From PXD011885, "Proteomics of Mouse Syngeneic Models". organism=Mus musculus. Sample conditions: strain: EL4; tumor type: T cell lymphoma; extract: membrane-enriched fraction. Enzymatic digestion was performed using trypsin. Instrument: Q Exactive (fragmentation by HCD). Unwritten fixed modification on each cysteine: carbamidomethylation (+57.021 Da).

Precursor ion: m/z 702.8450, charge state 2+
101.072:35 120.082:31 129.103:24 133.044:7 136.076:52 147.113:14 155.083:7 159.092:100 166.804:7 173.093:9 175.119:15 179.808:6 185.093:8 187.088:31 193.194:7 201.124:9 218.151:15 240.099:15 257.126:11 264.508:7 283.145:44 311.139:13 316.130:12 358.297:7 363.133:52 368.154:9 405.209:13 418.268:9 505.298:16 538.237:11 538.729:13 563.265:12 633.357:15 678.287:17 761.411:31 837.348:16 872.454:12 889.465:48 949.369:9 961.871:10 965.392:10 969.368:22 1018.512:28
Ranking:
  EAWEQQQSTVAK (very high)
Monoisotopic mass: 1403.6681 Da
Precursor mass error: +5.2 ppm
Intensity explained: 43%
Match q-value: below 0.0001
Protein: Nucleolar protein 9 (Nop9, Q8BMC4)
Taxon: Mus musculus
Neutral mass: 1403.675 Da
Order not shown by the fragments: E1-W3, T9-V10
Fragment ions:
101.072 35 imm Q
120.082 31 ?
129.103 24 y(1)-H2O
133.044 7 ?
136.076 52 ?
147.113 14 y(1)
155.083 7 ?
159.092 100 imm W
166.804 7 ?
173.093 9 a(2)
175.119 15 ?
179.808 6 ?
185.093 8 ?
187.088 31 ?
193.194 7 ?
201.124 9 y(2)-NH3
218.151 15 y(2)
240.099 15 ?
257.126 11 ?
264.508 7 ?
283.145 44 ?
311.139 13 ?
316.130 12 ?
358.297 7 ?
363.133 52 ?
368.154 9 ?
405.209 13 ?
418.268 9 y(4)
505.298 16 y(5)
538.237 11 ?
538.729 13 ?
563.265 12 ?
633.357 15 y(6)
678.287 17 ?
761.411 31 y(7)
837.348 16 ?
872.454 12 y(8)-NH3
889.465 48 y(8)
949.369 9 ?
961.871 10 ?
965.392 10 ?
969.368 22 ?
1018.512 28 y(9)